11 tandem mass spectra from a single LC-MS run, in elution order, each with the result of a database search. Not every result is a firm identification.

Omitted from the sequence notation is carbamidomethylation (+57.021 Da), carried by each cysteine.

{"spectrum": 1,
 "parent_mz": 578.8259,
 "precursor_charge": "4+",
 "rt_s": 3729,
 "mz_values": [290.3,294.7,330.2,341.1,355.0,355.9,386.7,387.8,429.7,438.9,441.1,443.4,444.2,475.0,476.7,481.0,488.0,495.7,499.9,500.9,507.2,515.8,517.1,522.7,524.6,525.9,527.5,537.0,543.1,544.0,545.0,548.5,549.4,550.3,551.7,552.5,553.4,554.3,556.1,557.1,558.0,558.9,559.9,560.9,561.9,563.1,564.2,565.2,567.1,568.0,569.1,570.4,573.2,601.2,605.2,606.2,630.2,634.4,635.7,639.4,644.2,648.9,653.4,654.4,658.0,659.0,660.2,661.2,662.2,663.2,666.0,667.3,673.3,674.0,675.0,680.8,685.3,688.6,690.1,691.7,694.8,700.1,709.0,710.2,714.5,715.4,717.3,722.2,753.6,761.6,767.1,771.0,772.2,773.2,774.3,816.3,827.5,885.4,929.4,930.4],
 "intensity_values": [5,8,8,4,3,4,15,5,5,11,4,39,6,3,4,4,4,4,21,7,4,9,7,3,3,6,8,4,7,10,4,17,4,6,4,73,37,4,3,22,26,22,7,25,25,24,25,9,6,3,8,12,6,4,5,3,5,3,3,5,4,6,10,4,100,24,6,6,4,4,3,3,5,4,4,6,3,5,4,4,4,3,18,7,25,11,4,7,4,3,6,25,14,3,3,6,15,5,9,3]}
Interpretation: RHM[Oxidation]FALLLPNISDASIELKK (confidence 0.98)
Explained peaks: 294.7: b4(2+); 386.7: b6(2+); 443.4: b7(2+); 499.9: b8(2+); 548.5: b9(2+); 552.5: y10(2+); 658.0: y12(2+); 714.5: y13(2+); 771.0: y14(2+); 827.5: y15(2+)

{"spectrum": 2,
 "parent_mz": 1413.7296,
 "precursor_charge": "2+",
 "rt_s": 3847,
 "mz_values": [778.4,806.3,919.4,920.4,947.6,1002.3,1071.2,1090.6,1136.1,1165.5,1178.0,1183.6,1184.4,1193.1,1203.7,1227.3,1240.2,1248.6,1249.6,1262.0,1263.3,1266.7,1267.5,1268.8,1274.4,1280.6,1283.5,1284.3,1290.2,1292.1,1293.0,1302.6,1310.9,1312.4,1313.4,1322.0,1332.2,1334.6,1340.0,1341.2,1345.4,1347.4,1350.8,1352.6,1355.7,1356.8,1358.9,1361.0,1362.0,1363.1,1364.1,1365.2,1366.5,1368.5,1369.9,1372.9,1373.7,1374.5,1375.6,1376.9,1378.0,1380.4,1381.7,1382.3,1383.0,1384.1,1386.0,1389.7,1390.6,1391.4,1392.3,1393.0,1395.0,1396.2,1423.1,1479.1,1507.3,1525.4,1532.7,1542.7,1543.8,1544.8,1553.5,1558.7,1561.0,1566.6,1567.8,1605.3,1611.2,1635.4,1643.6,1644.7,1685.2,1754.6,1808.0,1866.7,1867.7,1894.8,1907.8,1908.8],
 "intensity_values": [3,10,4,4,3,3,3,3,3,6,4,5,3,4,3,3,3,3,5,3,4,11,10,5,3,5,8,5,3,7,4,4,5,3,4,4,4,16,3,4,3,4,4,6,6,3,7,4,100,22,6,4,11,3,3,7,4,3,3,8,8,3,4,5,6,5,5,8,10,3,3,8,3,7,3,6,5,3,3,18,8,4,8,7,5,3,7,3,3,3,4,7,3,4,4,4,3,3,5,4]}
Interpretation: FTHLGHILTYTPQNNEFQLQLSPK (confidence 0.99)
Explained peaks: 778.4: a7; 806.3: b7; 919.4: b8; 1165.5: b10-H2O; 1183.6: b10; 1203.7: y10; 1266.7: b11-H2O; 1267.5: b11-H2O+i; 1381.7: b12; 1542.7: y13; 1543.8: y13+i

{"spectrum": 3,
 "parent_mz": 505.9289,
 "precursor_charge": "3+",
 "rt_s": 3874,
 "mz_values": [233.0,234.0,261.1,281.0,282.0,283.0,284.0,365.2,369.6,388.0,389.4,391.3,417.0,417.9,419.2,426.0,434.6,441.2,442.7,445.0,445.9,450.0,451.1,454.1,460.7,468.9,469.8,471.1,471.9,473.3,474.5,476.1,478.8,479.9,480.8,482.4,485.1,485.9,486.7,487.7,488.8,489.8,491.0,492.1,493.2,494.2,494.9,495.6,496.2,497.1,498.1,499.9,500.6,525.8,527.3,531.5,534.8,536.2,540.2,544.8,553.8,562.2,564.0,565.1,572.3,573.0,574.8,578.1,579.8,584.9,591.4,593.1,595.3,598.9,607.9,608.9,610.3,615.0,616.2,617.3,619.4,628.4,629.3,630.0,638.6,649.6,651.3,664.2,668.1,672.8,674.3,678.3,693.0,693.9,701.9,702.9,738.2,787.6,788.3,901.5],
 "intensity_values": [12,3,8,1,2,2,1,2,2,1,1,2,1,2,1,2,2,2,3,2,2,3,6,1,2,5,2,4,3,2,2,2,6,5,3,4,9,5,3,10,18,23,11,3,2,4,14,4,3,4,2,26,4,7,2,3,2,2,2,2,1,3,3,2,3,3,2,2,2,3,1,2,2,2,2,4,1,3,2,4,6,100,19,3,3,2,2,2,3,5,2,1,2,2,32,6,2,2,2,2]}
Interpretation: LFSDHEGLEDLLK (confidence 0.99)
Explained peaks: 233.0: a2; 261.1: b2; 499.9: precursor-H2O(3+); 617.3: y5; 628.4: y11(2+); 701.9: y12(2+)

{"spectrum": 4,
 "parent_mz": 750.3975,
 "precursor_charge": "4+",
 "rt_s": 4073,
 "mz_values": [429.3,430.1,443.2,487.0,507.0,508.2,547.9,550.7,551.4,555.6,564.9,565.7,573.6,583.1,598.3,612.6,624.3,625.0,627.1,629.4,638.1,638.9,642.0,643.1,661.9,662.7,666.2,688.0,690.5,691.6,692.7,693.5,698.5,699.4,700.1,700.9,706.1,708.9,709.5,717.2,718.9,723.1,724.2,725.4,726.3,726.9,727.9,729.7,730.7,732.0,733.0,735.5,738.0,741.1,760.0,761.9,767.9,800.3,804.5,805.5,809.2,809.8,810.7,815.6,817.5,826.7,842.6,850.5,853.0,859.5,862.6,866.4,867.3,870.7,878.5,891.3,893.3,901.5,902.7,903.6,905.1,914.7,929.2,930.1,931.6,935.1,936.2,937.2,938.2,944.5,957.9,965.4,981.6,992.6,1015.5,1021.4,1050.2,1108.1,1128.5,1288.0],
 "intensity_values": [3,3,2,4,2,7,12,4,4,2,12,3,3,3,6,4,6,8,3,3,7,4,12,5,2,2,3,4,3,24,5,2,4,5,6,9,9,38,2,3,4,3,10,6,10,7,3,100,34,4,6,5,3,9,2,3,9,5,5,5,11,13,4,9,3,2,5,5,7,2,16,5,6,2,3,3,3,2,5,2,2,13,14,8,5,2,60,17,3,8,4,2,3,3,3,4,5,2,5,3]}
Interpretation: SRTQLISDGGIFDQVVSTGGGGHVQLLTR (confidence 0.99)
Explained peaks: 547.9: y11(2+); 564.9: b11(2+); 642.0: y13(2+); 691.6: y14(2+); 699.4: b6; 729.7: y6; 730.7: y6+i; 741.1: y15(2+); 809.8: b15(2+); 862.6: y17(2+); 866.4: y7; 901.5: b8; 936.2: y18(2+); 1015.5: b10; 1128.5: b11

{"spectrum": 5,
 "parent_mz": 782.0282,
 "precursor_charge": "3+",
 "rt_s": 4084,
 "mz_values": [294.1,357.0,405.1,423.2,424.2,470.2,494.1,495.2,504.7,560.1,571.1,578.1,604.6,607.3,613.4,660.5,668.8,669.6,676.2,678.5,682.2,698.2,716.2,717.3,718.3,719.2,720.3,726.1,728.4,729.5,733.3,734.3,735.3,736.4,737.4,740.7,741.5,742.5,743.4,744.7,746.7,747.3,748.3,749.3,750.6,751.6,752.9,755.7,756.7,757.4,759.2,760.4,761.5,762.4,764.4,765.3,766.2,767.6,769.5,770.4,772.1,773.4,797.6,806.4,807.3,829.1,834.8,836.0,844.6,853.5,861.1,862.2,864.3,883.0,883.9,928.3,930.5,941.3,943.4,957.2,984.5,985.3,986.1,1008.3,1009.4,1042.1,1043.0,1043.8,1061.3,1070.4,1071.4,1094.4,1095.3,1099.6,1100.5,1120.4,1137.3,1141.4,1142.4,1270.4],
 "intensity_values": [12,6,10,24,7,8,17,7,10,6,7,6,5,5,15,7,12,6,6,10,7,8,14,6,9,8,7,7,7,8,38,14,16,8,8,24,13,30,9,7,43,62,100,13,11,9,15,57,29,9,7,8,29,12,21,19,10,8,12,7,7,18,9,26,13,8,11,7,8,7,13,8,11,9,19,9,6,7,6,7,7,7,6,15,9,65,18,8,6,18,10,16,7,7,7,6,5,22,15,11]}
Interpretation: KDLQDAENFFQFQGDADDLK (confidence 0.99)
Explained peaks: 504.7: y9(2+); 668.8: b11(2+); 676.2: y6; 716.2: y12(2+) or y7-NH3; 733.3: y7; 734.3: y7+i; 742.5: b12(2+); 773.4: y13(2+); 797.6: b13-H2O(2+); 806.4: b13(2+); 834.8: b14(2+); 928.3: b16(2+); 930.5: y16(2+); 1008.3: y9; 1009.4: y9+i; 1042.1: y18-H2O(2+); 1061.3: b9

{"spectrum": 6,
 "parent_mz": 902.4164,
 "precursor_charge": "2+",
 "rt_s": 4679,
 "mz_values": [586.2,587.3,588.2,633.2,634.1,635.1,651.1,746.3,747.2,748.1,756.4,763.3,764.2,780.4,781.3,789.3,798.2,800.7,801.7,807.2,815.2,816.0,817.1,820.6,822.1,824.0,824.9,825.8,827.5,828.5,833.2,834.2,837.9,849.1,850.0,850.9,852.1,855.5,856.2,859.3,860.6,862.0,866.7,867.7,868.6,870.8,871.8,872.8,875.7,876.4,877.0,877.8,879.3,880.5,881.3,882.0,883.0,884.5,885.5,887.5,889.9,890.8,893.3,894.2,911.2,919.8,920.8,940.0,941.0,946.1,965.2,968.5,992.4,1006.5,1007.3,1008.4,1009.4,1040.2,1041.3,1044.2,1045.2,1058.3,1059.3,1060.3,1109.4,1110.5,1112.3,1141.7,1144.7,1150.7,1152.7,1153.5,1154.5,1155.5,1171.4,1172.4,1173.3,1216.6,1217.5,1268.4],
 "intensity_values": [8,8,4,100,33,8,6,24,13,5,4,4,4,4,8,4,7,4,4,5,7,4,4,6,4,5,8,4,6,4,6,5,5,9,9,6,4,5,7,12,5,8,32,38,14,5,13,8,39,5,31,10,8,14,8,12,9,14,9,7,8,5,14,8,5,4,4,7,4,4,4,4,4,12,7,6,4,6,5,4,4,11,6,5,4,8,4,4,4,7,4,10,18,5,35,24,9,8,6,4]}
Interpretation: YEDQDFLFIPTMER (confidence 0.99)
Explained peaks: 633.2: y5; 634.1: y5+i; 651.1: b5; 746.3: y6; 747.2: y6+i; 798.2: b6; 876.4: y7-NH3; 1006.5: y8; 1007.3: y8+i; 1058.3: b8; 1059.3: b8+i; 1153.5: y9; 1171.4: b9; 1172.4: b9+i

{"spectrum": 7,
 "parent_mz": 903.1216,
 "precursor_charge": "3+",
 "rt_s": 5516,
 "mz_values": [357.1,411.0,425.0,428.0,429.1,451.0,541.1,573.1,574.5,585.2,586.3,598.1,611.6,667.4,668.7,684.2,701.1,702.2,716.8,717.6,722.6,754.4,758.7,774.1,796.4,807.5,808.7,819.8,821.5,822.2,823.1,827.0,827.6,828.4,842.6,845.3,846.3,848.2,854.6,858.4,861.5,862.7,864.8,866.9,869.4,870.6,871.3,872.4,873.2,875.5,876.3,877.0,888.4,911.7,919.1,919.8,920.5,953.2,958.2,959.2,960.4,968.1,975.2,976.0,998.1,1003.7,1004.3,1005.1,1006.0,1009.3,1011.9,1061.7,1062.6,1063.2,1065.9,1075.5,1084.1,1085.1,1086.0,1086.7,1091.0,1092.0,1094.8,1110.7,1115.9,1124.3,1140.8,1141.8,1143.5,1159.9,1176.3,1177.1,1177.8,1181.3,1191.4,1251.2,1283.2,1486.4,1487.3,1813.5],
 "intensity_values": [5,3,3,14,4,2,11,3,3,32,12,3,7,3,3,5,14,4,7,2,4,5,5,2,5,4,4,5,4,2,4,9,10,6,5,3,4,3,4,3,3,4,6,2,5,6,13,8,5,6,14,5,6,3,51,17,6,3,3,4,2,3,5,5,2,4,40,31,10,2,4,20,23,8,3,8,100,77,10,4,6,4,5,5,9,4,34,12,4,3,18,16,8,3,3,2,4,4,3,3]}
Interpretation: DLQAICGLSCDELSSMVLELKGLR (confidence 0.90)
Explained peaks: 357.1: b3; 428.0: b4; 429.1: b4+i; 541.1: b5; 586.3: y5; 701.1: b6; 702.2: b6+i; 827.0: y22(3+); 871.3: b8; 872.4: b8+i; 875.5: y15(2+); 919.1: y16(2+); 958.2: b9; 1004.3: y18(2+); 1061.7: b19(2+); 1084.1: y19(2+); 1140.8: y20(2+); 1176.3: y21(2+)

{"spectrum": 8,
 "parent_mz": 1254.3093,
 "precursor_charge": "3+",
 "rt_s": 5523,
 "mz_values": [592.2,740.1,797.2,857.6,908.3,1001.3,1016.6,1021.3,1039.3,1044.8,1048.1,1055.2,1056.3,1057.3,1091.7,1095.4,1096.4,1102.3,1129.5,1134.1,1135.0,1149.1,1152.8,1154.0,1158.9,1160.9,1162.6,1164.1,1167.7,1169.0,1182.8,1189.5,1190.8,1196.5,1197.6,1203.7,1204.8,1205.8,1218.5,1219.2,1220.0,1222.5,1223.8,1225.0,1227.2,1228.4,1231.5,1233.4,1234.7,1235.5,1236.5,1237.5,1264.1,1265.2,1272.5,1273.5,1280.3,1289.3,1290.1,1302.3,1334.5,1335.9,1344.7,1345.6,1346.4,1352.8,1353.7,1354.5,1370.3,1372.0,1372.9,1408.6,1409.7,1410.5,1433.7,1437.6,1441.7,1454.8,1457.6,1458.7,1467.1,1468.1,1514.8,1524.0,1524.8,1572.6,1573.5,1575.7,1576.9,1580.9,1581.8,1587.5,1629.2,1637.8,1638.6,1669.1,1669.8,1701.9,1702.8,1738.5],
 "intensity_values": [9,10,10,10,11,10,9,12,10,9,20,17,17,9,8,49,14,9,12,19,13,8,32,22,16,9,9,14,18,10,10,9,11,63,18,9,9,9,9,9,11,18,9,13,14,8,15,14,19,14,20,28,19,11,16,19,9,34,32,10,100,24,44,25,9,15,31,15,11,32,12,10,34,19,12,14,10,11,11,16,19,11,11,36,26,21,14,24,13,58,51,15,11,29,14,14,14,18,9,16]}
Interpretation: SSIAELNNNIQSVSDTSSVTFQYLTLLKDMWKK (confidence 0.99)
Explained peaks: 592.2: y4; 1001.3: y16(2+); 1044.8: y17(2+); 1095.4: y18(2+); 1152.8: y19(2+); 1162.6: y9; 1196.5: y20(2+) or y31(3+); 1289.3: y22(2+); 1409.7: y24(2+); 1457.6: b14; 1467.1: y25(2+); 1524.0: y26(2+); 1572.6: b15; 1573.5: b15+i; 1580.9: y27(2+); 1701.9: y29(2+)

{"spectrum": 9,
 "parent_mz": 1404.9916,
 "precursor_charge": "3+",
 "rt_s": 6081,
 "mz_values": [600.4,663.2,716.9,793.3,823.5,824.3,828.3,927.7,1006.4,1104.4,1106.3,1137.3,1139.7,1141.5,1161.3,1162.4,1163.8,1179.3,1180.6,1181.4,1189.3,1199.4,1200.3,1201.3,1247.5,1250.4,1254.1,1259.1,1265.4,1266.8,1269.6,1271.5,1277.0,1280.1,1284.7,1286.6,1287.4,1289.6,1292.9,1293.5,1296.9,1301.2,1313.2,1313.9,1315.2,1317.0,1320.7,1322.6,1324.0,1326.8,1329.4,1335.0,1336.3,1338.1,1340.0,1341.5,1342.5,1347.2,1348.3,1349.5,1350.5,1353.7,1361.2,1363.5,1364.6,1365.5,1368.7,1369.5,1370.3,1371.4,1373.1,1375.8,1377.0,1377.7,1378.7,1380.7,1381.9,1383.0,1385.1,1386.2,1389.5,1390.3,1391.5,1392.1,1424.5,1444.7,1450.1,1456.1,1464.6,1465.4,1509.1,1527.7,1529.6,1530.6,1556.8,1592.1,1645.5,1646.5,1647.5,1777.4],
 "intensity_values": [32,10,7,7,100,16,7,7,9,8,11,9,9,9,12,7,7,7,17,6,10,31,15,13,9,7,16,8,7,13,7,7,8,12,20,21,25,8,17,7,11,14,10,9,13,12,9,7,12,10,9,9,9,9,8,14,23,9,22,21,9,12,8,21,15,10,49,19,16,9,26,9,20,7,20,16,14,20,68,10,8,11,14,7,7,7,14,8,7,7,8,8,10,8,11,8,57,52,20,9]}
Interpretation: LAINSDLCCSSQDLEFTLQCLVPDFSPPIETPGFGER (confidence 0.60)
Explained peaks: 600.4: y11(2+); 823.5: y15(2+); 1180.6: y21(2+); 1199.4: y11; 1200.3: y11+i; 1254.1: y22(2+); 1269.6: y12-NH3; 1284.7: b22(2+); 1286.6: y12; 1464.6: b13; 1645.5: y15; 1646.5: y15+i

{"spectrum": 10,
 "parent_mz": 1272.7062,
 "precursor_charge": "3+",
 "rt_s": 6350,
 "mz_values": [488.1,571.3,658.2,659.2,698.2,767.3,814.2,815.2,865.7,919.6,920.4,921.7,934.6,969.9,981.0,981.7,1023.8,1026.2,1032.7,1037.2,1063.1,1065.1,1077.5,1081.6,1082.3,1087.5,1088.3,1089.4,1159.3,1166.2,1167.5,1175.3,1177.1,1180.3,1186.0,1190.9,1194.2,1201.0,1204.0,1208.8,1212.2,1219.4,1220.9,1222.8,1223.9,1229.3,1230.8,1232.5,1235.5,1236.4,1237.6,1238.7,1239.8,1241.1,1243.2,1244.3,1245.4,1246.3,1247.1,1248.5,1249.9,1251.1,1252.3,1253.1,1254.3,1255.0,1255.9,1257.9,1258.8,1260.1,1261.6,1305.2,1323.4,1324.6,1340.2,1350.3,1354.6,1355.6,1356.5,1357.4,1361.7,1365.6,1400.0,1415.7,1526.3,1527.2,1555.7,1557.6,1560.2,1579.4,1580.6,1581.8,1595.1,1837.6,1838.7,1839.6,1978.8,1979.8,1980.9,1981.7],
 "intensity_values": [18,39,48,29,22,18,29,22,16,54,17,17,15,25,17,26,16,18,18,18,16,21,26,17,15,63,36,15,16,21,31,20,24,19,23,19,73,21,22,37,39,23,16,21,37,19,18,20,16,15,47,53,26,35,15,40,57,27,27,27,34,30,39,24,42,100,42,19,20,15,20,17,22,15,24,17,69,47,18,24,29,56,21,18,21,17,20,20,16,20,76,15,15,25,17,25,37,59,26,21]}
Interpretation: QVLFPLPTPLPVFTLLTTPGSELPAVCIGVSPGQAAK (confidence 0.90)
Explained peaks: 488.1: b4; 571.3: y6; 658.2: y7; 698.2: b6; 814.2: y9; 919.6: y19(2+); 969.9: y20(2+); 981.0: b18-H2O(2+); 1077.5: y22(2+); 1087.5: y11; 1088.3: y11+i; 1166.2: b22-H2O(2+); 1175.3: b22(2+) or y24-H2O(2+); 1222.8: b23-H2O(2+); 1257.9: y25(2+); 1354.6: y14; 1365.6: b26(2+); 1560.2: y31(2+)

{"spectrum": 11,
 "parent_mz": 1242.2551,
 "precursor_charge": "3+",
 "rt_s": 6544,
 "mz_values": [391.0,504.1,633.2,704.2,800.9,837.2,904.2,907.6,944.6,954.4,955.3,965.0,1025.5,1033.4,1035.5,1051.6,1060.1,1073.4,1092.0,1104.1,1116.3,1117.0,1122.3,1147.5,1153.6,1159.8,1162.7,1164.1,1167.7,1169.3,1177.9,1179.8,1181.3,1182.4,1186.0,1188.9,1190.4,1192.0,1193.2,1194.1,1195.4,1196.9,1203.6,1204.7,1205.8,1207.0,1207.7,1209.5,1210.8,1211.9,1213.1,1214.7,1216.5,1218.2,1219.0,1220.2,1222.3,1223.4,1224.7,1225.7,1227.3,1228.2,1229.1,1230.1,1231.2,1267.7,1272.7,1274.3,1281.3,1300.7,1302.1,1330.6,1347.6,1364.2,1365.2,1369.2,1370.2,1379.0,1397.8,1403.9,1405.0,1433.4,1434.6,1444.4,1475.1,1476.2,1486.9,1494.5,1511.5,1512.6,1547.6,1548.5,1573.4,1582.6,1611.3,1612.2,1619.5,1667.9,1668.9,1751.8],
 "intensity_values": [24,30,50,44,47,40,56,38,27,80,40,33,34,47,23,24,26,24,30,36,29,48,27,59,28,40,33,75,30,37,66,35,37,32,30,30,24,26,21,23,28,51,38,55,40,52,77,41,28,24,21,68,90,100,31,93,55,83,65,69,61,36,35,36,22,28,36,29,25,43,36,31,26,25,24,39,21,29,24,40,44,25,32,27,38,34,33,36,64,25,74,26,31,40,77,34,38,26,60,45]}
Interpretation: ISAPPEELPEEQLGEEDLAALESLMEEAAELDEK (confidence 0.90)
Explained peaks: 391.0: y3; 504.1: y4; 633.2: y5; 704.2: y6; 837.2: b8; 904.2: y8; 1033.4: y9; 1060.1: b20(2+); 1116.3: b21(2+); 1181.3: b22(2+); 1194.1: y22-H2O(2+); 1203.6: y22(2+); 1281.3: b24(2+); 1433.4: b13; 1444.4: y26(2+); 1511.5: b28(2+); 1611.3: b30(2+); 1619.5: b15; 1667.9: b31(2+)

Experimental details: Proteins were subjected to digestion with trypsin. The peptide ions were fragmented by CID. The fragment scans are low resolution (about ±0.5 m/z).